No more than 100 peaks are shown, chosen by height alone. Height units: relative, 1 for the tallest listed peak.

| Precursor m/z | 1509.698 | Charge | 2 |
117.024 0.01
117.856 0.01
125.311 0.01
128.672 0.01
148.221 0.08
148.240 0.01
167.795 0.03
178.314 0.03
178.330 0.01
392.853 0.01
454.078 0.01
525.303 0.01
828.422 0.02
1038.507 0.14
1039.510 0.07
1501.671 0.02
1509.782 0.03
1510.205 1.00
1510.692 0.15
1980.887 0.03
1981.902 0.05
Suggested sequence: SSALRPTDEGQFSNEVFDPSMSQAVYR (prob. 0.60)
Assigned peaks: 1038.51 (y9) | 828.42 (b8) | 1980.89 (b18) | 1039.51 (y9 M+1) | 1981.90 (b18 M+1)

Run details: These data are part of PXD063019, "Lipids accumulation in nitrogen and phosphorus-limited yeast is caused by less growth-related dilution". The study covers Yarrowia lipolytica and Rhodotorula toruloides. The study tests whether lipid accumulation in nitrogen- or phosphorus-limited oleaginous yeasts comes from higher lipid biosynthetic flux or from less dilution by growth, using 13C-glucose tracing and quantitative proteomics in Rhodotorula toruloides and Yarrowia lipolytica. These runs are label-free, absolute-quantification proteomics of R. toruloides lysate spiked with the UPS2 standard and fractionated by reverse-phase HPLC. Conditions of this sample: strain: IFO0880; material: cells; method: label-free data-dependent acquisition, Orbitrap Fusion Lumos. The proteins underwent trypsin digestion. Fragmentation = HCD.